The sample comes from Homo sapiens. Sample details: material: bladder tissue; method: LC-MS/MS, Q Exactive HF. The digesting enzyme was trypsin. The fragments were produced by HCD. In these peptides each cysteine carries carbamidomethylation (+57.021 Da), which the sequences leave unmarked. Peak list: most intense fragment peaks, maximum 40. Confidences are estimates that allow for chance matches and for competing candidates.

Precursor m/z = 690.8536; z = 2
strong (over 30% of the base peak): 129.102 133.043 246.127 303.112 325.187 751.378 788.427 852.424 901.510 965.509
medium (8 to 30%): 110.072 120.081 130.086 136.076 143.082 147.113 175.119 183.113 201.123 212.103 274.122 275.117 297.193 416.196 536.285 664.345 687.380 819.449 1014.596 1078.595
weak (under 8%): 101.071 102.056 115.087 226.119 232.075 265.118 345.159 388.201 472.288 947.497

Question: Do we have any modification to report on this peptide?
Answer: Yes, it is modified: oxidation on M11.

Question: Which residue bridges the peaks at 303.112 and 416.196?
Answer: The spacing of 113.084 matches leucine or isoleucine (L/I), whose residue mass is 113.084.

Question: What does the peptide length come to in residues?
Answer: Peptide length = 12 residues.

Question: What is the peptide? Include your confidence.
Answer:
- AACILTSQTLM[+15.9949]R [99%]

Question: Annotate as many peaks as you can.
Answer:
101.071  imm. Q
115.087  a(2)
133.043  imm. C(cam)
143.082  b(2)
175.119  y(1)
232.075  internal-AC
246.127  internal-CI-CO
274.122  internal-CI
275.117  a(3)
303.112  b(3)
345.159  internal-ACI
388.201  a(4)
416.196  b(4)
472.288  y(4)-CH4SO
536.285  y(4)
664.345  y(5)
687.380  y(6)-CH4SO
751.378  y(6)
788.427  y(7)-CH4SO
852.424  y(7)
901.510  y(8)-CH4SO
947.497  y(8)-H2O
965.509  y(8)
1014.596  y(9)-CH4SO
1078.595  y(9)

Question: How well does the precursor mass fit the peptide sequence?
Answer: Against the calculated m/z of 690.8523, the error is +1.8 ppm.

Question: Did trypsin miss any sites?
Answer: None were missed.